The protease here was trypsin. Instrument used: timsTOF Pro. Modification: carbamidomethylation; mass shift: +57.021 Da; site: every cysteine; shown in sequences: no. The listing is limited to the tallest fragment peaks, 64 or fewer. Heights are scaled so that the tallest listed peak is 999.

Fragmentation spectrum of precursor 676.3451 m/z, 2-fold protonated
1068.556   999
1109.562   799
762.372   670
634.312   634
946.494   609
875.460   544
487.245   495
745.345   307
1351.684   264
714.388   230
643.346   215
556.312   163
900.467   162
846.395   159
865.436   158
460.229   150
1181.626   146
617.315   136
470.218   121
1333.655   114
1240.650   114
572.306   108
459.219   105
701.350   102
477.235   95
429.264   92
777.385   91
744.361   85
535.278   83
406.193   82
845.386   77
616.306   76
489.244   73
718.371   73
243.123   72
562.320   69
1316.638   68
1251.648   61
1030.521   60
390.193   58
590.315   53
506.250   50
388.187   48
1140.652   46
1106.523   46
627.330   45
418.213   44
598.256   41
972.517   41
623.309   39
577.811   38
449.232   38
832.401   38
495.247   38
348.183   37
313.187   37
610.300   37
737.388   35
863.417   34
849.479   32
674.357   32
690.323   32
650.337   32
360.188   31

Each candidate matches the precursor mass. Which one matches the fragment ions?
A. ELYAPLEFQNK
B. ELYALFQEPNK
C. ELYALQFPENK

C fits best.

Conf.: high
Fragment annotation: int. ALQ (313.187) | b3-H2O (388.187) | y3 (390.193) | b3 (406.193) | b4-H2O (459.219) | y4-NH3 (470.218) | b4 (477.235) | y4 (487.245) | a5 (562.320) | b5-H2O (572.306) | b5 (590.315) | y5-H2O (616.306) | y5 (634.312) | b6-NH3 (701.350) | b6 (718.371) | y6-H2O (744.361) | y6-NH3 (745.345) | y6 (762.372) | b7 (865.436) | y7 (875.460) | y8 (946.494) | y9 (1109.562) | prec (1351.684)